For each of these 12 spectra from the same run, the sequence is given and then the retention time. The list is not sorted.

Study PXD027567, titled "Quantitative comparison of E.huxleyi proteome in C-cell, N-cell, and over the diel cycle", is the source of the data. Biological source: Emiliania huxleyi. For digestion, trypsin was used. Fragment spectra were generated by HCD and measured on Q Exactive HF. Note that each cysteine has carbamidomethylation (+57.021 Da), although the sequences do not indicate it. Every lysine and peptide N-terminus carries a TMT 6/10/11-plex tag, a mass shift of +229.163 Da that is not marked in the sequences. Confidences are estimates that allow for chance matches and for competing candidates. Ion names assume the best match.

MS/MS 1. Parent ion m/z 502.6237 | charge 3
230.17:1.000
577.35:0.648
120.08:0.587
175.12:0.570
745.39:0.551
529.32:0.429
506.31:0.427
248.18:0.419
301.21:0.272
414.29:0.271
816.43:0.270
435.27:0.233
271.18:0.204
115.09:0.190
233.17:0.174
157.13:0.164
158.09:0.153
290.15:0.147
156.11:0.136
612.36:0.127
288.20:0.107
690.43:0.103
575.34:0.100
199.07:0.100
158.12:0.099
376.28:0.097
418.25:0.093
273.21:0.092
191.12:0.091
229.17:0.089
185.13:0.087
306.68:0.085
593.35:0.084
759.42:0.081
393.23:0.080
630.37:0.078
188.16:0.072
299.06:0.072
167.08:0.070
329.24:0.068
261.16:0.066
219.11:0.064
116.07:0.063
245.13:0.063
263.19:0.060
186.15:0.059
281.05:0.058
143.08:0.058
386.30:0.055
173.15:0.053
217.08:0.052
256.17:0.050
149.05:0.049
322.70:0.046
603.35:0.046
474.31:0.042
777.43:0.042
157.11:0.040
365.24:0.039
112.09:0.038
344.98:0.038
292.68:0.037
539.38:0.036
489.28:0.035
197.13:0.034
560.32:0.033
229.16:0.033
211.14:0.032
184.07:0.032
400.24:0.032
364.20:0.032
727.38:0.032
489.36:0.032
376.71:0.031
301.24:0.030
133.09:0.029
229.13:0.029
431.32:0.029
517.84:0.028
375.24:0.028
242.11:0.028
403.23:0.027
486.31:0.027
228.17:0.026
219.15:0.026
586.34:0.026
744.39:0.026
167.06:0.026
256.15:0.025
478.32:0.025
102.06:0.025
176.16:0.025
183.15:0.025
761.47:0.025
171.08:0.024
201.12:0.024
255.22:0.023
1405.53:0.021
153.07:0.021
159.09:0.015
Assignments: 175.12 y1+ +R, 288.20 y2+ +L, 435.27 y3+ +F, 506.31 y4+ +A, 577.35 y5+ +A, 690.43 y6+ +L, 761.47 y7+ +A, 301.21 b1+ +A, 414.29 b2+ +L, 529.32 b3+ +D, 630.37 b4+ +T, 745.39 b5+ +D, 816.43 b6+ +A, 157.11 y1-H2O+, 158.09 y1-NH3+, 271.18 y2-NH3+, 418.25 y3-NH3+, 560.32 y5-NH3+, 612.36 b4-H2O+, 727.38 b5-H2O+, 273.21 a1+, 386.30 a2+, 115.09 internal AA-CO, 143.08 internal AA, 157.13 internal AL-CO, 185.13 internal AL, 191.12 internal AF-CO, 199.07 internal DT-H2O, 217.08 internal DT, 219.11 internal AF, 233.17 internal FL-CO, 256.17 internal ALA, 261.16 internal FL, 290.15 internal AAF, 403.23 internal LAAF, 112.09 imm(R-NH3), 120.08 imm(F), 230.17 tag ion
Putative peptide: ALDTDALAAFLR
How sure: almost certain, 99%
Not ruled out: none
Retention time: 219.6 min

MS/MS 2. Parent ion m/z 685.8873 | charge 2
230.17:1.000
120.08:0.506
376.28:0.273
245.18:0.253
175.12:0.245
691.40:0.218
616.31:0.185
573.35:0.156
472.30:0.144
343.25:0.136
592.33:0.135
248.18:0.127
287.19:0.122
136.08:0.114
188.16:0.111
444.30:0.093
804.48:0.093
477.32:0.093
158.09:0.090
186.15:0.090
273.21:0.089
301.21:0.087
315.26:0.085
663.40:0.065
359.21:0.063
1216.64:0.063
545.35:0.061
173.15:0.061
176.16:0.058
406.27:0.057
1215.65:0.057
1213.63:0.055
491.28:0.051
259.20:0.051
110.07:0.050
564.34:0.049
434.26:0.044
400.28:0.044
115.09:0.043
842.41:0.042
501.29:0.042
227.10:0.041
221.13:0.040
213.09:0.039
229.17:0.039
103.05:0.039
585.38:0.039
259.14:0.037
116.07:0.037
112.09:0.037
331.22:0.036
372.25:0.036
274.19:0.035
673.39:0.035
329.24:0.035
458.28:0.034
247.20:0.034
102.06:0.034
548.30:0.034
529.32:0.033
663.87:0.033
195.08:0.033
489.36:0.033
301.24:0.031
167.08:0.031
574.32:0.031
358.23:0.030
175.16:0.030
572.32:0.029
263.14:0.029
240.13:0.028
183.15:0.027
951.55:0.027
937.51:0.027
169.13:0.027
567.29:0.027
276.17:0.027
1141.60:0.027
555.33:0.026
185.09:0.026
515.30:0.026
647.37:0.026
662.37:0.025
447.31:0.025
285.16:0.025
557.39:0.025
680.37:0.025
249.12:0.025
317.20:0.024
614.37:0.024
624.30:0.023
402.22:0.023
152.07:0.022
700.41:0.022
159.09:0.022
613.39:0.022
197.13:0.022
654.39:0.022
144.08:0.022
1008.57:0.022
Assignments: 175.12 y1+ +R, 276.17 y2+ +T, 567.29 y5+ +FGS, 680.37 y6+ +L, 937.51 y9+ +GTV, 287.19 b1+ +G, 434.26 b2+ +F, 491.28 b3+ +G, 592.33 b4+ +T, 691.40 b5+ +V, 804.48 b6+ +L, 951.55 b7+ +F, 1008.57 b8+ +G, 158.09 y1-NH3+, 259.14 y2-NH3+, 574.32 b4-H2O+, 673.39 b5-H2O+, 259.20 a1+, 406.27 a2+, 564.34 a4+, 663.40 a5+, 112.09 imm(R-NH3), 120.08 imm(F), 230.17 tag ion
Putative peptide: GFGTVLFGSTR
How sure: almost certain, 99%
Not ruled out: none
Retention time: 162.8 min

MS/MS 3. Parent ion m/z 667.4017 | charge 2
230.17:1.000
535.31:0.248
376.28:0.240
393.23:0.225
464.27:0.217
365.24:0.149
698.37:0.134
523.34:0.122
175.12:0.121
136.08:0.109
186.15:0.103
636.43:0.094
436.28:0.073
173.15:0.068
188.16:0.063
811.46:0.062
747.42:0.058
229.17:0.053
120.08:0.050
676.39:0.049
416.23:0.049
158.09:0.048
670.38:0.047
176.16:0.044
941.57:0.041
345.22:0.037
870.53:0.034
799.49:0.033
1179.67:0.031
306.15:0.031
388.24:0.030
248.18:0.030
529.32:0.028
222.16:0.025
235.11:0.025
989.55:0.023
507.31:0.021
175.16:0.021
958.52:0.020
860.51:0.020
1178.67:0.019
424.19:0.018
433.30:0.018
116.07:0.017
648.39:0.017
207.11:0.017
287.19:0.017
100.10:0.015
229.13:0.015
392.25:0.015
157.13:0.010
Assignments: 376.28 y1+ +K, 523.34 y2+ +F, 636.43 y3+ +L, 799.49 y4+ +Y, 870.53 y5+ +A, 941.57 y6+ +A, 393.23 b1+ +Y, 464.27 b2+ +A, 535.31 b3+ +A, 698.37 b4+ +Y, 811.46 b5+ +L, 958.52 b6+ +F, 365.24 a1+, 436.28 a2+, 507.31 a3+, 670.38 a4+, 207.11 internal AY-CO, 235.11 internal AY, 306.15 internal AAY, 120.08 imm(F), 136.08 imm(Y), 230.17 tag ion
Putative peptide: YAAYLFK
How sure: almost certain, 99%
Not ruled out: none
Retention time: 163.9 min

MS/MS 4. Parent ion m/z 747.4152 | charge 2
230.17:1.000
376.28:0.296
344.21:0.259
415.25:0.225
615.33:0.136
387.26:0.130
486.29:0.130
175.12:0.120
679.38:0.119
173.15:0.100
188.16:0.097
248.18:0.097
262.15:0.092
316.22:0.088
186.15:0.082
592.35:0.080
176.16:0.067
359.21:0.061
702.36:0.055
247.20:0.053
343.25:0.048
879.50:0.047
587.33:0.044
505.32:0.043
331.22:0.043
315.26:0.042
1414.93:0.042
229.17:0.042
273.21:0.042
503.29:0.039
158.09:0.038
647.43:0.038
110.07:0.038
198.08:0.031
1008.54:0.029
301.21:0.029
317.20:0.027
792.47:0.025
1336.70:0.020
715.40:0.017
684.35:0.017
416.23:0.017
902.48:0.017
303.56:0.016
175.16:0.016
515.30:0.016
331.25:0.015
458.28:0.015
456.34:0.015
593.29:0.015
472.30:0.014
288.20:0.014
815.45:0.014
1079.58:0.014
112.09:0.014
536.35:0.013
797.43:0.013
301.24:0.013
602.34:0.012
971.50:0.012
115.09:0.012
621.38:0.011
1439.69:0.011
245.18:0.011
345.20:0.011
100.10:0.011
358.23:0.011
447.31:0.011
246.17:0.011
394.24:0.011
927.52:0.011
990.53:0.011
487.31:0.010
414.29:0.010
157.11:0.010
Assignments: 376.28 y1+ +K, 505.32 y2+ +E, 592.35 y3+ +S, 679.38 y4+ +S, 792.47 y5+ +L, 879.50 y6+ +S, 1008.54 y7+ +E, 1079.58 y8+ +A, 344.21 b1+ +N, 415.25 b2+ +A, 486.29 b3+ +A, 615.33 b4+ +E, 702.36 b5+ +S, 815.45 b6+ +L, 902.48 b7+ +S, 487.31 y2-H2O+, 990.53 y7-H2O+, 684.35 b5-H2O+, 797.43 b6-H2O+, 971.50 b8-H2O+, 316.22 a1+, 387.26 a2+, 587.33 a4+, 230.17 tag ion
Putative peptide: NAAESLSSEK
How sure: almost certain, 99%
Not ruled out: none
Retention time: 52.5 min

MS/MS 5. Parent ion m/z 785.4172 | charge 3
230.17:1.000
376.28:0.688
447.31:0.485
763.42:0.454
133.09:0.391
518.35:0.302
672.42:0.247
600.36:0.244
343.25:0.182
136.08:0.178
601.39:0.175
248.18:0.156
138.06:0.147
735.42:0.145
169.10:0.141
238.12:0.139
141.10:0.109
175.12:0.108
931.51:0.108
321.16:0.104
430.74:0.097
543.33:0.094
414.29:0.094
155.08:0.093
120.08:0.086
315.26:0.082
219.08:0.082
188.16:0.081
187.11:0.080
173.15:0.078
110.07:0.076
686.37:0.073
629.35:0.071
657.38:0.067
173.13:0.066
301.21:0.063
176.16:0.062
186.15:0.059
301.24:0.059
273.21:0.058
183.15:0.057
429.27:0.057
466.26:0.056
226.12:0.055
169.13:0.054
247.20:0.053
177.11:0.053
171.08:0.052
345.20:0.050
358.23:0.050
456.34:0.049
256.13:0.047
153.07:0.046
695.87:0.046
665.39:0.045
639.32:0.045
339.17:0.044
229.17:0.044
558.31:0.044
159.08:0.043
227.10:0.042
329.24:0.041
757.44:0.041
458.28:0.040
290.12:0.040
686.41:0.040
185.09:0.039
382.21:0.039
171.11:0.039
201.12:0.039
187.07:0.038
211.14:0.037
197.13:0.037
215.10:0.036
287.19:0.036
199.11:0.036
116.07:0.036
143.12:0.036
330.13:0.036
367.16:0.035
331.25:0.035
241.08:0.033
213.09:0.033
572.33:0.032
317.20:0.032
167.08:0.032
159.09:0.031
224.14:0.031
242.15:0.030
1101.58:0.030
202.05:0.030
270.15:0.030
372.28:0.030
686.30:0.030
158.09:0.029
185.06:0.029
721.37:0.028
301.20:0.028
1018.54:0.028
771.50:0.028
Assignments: 376.28 y1+ +K, 447.31 y2+ +A, 518.35 y3+ +A, 665.39 y4+ +M[Oxidation], 343.25 b1+ +I, 414.29 b2+ +A, 543.33 b3+ +E, 600.36 b4+ +G, 763.42 b5+ +Y, 931.51 b7+ +PA, 1018.54 b8+ +S, 601.39 y4-CH4SO+, 672.42 y5-CH4SO+, 771.50 y6-CH4SO+, 1101.58 b9-H2O+, 315.26 a1+, 735.42 a5+, 238.12 internal PAS-H2O, 242.15 internal AVA, 256.13 internal PAS, 290.12 internal AM[Oxidation]A, 330.13 internal VDD, 136.08 imm(Y), 230.17 tag ion
Putative peptide: IAEGYPASTVDDAVAM[Oxidation]AAK
How sure: almost certain, 99%
Not ruled out: none
Retention time: 172.0 min

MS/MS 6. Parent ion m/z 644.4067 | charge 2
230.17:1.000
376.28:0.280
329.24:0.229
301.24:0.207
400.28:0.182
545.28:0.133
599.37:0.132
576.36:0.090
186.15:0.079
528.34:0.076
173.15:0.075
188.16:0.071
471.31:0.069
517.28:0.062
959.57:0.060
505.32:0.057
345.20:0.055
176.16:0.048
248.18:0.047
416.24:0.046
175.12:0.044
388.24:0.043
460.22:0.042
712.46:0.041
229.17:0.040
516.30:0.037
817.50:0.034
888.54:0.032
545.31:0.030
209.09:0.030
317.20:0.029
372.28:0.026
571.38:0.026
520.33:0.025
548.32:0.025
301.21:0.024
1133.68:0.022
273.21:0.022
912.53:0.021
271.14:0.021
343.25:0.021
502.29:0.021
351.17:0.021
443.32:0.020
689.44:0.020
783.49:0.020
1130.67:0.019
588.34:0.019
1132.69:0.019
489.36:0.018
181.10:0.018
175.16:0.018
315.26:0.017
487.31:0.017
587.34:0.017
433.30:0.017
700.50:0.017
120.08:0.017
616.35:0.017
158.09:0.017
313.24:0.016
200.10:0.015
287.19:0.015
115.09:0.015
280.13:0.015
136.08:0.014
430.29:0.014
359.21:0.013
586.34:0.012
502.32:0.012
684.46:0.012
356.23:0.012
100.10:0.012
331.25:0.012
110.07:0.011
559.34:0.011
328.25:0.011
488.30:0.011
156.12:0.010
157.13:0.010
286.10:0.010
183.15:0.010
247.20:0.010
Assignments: 376.28 y1+ +K, 505.32 y2+ +E, 576.36 y3+ +A, 689.44 y4+ +I, 817.50 y6+ +GA, 888.54 y7+ +A, 959.57 y8+ +A, 329.24 b1+ +V, 400.28 b2+ +A, 471.31 b3+ +A, 528.34 b4+ +G, 599.37 b5+ +A, 712.46 b6+ +I, 783.49 b7+ +A, 912.53 b8+ +E, 487.31 y2-H2O+, 301.24 a1+, 372.28 a2+, 443.32 a3+, 571.38 a5+, 684.46 a6+, 200.10 internal AAG, 271.14 internal AAGA, 230.17 tag ion
Putative peptide: VAAGAIAEK
How sure: almost certain, 99%
Not ruled out: none
Retention time: 76.7 min

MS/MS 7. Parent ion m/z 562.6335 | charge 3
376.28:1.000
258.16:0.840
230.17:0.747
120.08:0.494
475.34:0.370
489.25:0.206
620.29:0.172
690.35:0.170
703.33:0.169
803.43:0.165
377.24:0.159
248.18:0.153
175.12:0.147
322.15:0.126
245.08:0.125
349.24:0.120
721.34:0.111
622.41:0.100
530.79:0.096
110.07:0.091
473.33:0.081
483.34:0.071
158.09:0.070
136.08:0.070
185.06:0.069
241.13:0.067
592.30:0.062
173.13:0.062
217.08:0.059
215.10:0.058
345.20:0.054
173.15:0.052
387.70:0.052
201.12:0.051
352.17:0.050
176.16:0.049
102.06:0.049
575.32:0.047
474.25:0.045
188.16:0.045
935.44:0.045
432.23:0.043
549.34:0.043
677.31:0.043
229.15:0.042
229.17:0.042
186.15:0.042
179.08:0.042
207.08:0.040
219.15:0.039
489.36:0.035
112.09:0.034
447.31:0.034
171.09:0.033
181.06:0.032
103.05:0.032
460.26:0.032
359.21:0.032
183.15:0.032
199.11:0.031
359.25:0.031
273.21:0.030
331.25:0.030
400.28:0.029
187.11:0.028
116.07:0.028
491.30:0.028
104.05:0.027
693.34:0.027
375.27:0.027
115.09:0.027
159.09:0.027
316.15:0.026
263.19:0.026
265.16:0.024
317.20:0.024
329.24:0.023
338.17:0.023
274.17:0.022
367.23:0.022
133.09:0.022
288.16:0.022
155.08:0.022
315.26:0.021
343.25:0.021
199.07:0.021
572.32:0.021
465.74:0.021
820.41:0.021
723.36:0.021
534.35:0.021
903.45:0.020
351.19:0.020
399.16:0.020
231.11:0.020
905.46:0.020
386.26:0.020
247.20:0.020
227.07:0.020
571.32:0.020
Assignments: 376.28 y1+ +K, 475.34 y2+ +V, 622.41 y3+ +F, 345.20 b1+ +D, 432.23 b2+ +S, 489.25 b3+ +G, 620.29 b4+ +M, 721.34 b5+ +T, 820.41 b6+ +V, 935.44 b7+ +D, 359.25 y1-NH3+, 367.23 y4-H2O++, 703.33 b5-H2O+, 317.20 a1+, 592.30 a4+, 693.34 a5+, 316.15 internal TVD, 102.06 imm(E), 104.05 imm(M), 120.08 imm(F), 230.17 tag ion
Putative peptide: DSGMTVDEFVK
How sure: almost certain, 99%
Not ruled out: none
Retention time: 148.8 min

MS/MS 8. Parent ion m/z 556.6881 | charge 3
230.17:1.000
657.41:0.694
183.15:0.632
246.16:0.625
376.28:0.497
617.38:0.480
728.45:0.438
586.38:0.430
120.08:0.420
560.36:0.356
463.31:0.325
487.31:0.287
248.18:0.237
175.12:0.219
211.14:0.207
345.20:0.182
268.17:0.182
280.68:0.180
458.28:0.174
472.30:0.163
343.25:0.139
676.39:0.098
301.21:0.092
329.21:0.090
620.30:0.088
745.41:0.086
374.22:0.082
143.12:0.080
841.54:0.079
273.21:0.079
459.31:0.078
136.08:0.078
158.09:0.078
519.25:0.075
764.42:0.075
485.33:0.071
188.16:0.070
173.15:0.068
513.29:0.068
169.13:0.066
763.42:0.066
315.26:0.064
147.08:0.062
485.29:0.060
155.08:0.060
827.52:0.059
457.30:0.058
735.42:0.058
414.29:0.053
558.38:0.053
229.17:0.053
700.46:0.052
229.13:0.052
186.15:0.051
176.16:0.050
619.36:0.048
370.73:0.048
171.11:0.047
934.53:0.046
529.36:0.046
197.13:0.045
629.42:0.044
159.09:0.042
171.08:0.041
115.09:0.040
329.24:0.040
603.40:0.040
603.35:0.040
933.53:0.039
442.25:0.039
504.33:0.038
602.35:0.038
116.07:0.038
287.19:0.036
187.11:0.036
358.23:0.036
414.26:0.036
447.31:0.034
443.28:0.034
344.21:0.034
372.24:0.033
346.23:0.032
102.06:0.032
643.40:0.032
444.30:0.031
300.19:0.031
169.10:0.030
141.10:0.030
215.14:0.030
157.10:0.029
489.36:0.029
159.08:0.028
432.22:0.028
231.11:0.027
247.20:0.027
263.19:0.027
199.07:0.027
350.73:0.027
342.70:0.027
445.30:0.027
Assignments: 376.28 y1+ +K, 463.31 y2+ +S, 560.36 y3+ +P, 280.68 y3++, 617.38 y4+ +G, 827.52 y6+ +PL, 414.26 y6++, 287.19 b1+ +G, 374.22 b2+ +S, 487.31 b3+ +L, 586.38 b4+ +V, 657.41 b5+ +A, 728.45 b6+ +A, 841.54 b7+ +L, 445.30 y2-H2O+, 300.19 y4-H2O++, 346.23 a2+, 459.31 a3+, 558.38 a4+, 629.42 a5+, 700.46 a6+, 268.17 internal PLG, 230.17 tag ion
Putative peptide: GSLVAALPLGPSK
How sure: almost certain, 99%
Not ruled out: none
Retention time: 179.0 min

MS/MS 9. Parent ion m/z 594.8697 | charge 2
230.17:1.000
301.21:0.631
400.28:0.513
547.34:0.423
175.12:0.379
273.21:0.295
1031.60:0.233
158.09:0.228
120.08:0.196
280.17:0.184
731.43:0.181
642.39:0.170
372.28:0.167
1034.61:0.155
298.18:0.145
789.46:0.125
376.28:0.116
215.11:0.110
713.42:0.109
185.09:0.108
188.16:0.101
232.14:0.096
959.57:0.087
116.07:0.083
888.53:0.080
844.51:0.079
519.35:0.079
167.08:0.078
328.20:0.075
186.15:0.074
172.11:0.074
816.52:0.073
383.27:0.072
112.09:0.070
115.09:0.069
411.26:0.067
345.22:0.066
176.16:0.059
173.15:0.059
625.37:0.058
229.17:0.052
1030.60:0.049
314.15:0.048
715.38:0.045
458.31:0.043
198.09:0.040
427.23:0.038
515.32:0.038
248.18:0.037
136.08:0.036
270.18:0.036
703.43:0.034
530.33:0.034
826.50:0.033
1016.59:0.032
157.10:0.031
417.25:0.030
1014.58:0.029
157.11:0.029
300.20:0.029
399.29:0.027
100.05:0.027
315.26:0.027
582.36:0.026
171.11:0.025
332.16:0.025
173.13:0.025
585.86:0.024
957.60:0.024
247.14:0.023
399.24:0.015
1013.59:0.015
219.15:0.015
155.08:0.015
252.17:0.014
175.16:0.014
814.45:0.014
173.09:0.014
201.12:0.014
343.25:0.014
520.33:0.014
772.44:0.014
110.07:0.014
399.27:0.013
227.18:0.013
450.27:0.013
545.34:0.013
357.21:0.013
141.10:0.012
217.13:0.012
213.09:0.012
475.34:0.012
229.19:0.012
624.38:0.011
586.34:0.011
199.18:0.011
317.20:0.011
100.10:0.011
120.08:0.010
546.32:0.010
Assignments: 175.12 y1+ +R, 232.14 y2+ +G, 345.22 y3+ +I, 458.31 y4+ +I, 545.34 y5+ +S, 642.39 y6+ +P, 789.46 y7+ +F, 888.53 y8+ +V, 301.21 b1+ +A, 400.28 b2+ +V, 547.34 b3+ +F, 731.43 b5+ +PS, 844.51 b6+ +I, 957.60 b7+ +I, 157.11 y1-H2O+, 158.09 y1-NH3+, 215.11 y2-NH3+, 328.20 y3-NH3+, 624.38 y6-H2O+, 625.37 y6-NH3+, 772.44 y7-NH3+, 713.42 b5-H2O+, 826.50 b6-H2O+, 273.21 a1+, 372.28 a2+, 519.35 a3+, 703.43 a5+, 816.52 a6+, 585.86 precursor-H2O++, 157.10 internal PS-CO, 167.08 internal PS-H2O, 171.11 internal IG, 173.13 internal SI-CO, 185.09 internal PS, 199.18 internal II-CO, 201.12 internal SI, 219.15 internal VF-CO, 227.18 internal II, 247.14 internal VF, 280.17 internal PSI-H2O, 298.18 internal PSI, 314.15 internal FPS-H2O, 332.16 internal FPS, 411.26 internal PSII, 112.09 imm(R-NH3), 120.08 imm(F), 230.17 tag ion
Putative peptide: AVFPSIIGR
How sure: almost certain, 99%
Not ruled out: none
Retention time: 158.9 min

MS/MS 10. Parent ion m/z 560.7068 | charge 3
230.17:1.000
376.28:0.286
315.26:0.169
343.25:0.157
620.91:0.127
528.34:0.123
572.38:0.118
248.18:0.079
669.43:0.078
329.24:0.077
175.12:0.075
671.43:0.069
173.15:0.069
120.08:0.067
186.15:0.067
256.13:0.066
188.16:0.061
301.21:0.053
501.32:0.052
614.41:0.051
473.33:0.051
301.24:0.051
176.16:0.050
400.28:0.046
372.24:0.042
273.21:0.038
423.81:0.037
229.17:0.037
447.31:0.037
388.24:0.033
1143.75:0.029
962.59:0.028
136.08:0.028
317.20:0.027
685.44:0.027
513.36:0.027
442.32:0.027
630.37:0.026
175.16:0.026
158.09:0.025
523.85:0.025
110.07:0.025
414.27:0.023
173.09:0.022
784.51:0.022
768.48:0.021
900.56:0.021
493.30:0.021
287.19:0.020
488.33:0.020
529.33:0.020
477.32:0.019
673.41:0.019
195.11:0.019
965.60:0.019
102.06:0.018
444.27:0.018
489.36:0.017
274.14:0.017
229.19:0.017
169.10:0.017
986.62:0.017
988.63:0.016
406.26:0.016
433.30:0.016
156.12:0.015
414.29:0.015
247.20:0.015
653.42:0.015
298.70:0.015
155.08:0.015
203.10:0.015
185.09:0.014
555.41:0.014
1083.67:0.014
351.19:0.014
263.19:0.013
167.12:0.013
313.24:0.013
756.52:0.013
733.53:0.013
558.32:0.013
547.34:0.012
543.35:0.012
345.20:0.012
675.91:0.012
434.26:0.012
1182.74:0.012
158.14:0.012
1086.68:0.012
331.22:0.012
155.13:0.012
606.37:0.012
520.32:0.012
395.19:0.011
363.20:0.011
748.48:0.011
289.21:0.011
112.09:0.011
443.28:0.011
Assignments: 376.28 y1+ +K, 733.53 y2+ +K, 423.81 y3++ +L, 488.33 y4++ +E, 523.85 y5++ +A, 1143.75 y6+ +P, 572.38 y6++, 620.91 y7++ +P, 414.27 y7+++, 669.43 y8++ +P, 343.25 b1+ +L, 315.26 a1+, 363.20 internal PPPA, 395.19 internal PPAE, 671.43 internal AELK, 768.48 internal PAELK, 102.06 imm(E), 230.17 tag ion
Putative peptide: LPPPAELKK
How sure: almost certain, 99%
Not ruled out: none
Retention time: 111.8 min

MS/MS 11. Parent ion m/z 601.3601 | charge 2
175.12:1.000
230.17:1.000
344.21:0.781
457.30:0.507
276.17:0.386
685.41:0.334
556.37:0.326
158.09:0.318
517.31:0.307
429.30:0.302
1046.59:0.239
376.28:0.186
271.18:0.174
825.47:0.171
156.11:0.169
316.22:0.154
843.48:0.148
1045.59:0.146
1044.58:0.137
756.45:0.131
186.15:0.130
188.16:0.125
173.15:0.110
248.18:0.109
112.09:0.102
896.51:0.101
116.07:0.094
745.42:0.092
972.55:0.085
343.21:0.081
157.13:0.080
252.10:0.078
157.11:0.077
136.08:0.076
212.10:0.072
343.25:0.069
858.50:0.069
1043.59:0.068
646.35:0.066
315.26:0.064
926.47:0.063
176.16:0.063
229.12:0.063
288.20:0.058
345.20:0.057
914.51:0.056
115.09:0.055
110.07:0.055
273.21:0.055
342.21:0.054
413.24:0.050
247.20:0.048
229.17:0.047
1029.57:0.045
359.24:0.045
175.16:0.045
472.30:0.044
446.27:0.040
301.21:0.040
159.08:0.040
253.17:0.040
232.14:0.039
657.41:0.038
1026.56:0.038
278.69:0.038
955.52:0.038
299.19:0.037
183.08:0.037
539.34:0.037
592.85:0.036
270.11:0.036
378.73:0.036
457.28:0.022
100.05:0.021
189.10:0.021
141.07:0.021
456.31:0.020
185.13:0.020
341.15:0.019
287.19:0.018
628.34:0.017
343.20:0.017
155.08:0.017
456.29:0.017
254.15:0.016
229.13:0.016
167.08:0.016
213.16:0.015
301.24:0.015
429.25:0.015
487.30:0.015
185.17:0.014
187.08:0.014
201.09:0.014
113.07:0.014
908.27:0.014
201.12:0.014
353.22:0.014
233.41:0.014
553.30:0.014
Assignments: 175.12 y1+ +R, 288.20 y2+ +L, 359.24 y3+ +A, 446.27 y4+ +S, 517.31 y5+ +A, 646.35 y6+ +E, 745.42 y7+ +V, 858.50 y8+ +I, 344.21 b1+ +N, 457.30 b2+ +I, 556.37 b3+ +V, 685.41 b4+ +E, 756.45 b5+ +A, 843.48 b6+ +S, 914.51 b7+ +A, 157.11 y1-H2O+, 158.09 y1-NH3+, 271.18 y2-NH3+, 342.21 y3-NH3+, 429.25 y4-NH3+, 628.34 y6-H2O+, 539.34 b3-NH3+, 825.47 b6-H2O+, 896.51 b7-H2O+, 316.22 a1+, 429.30 a2+, 657.41 a4+, 592.85 precursor-NH3++, 141.07 internal AS-H2O, 157.13 internal AL-CO, 159.08 internal AS, 183.08 internal EA-H2O, 185.13 internal AL, 185.17 internal IV-CO, 201.09 internal EA, 201.12 internal VE-CO, 213.16 internal IV, 229.12 internal VE, 343.20 internal ASAL, 413.24 internal IVEA, 112.09 imm(R-NH3), 230.17 tag ion
Putative peptide: NIVEASALR
How sure: almost certain, 99%
Not ruled out: none
Retention time: 82.3 min

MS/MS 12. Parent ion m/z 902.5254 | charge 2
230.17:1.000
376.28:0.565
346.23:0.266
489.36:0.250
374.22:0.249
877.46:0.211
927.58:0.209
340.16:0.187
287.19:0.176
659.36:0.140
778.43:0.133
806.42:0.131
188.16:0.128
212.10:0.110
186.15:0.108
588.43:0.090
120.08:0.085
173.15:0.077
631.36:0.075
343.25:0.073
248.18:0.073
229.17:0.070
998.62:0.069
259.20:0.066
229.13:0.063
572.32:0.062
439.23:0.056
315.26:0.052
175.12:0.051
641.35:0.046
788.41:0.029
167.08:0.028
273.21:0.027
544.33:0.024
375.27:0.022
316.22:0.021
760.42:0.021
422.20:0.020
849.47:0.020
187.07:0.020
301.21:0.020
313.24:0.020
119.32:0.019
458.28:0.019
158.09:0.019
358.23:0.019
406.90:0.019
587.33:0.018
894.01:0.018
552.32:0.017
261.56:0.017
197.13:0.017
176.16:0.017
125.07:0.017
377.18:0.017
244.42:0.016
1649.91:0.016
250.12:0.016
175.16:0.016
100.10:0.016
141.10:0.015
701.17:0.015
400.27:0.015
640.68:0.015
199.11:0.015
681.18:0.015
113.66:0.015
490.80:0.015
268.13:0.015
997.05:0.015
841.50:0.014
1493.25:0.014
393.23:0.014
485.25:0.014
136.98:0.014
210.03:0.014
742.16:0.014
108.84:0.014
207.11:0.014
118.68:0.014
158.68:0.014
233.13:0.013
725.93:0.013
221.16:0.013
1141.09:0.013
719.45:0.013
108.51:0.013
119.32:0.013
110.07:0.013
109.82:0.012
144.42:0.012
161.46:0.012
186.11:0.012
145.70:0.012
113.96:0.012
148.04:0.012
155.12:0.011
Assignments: 376.28 y1+ +K, 489.36 y2+ +I, 588.43 y3+ +V, 927.58 y6+ +PNQ, 998.62 y7+ +A, 287.19 b1+ +G, 374.22 b2+ +S, 572.32 b4+ +PT, 659.36 b5+ +S, 806.42 b6+ +F, 877.46 b7+ +A, 641.35 b5-H2O+, 788.41 b6-H2O+, 259.20 a1+, 346.23 a2+, 544.33 a4+, 631.36 a5+, 778.43 a6+, 849.47 a7+, 894.01 precursor-NH3++, 199.11 internal PT, 212.10 internal PN, 340.16 internal PNQ, 439.23 internal PNQV, 552.32 internal PNQVI, 120.08 imm(F), 230.17 tag ion
Putative peptide: GSPTSFAPNQVIK
How sure: almost certain, 99%
Not ruled out: none
Retention time: 130.5 min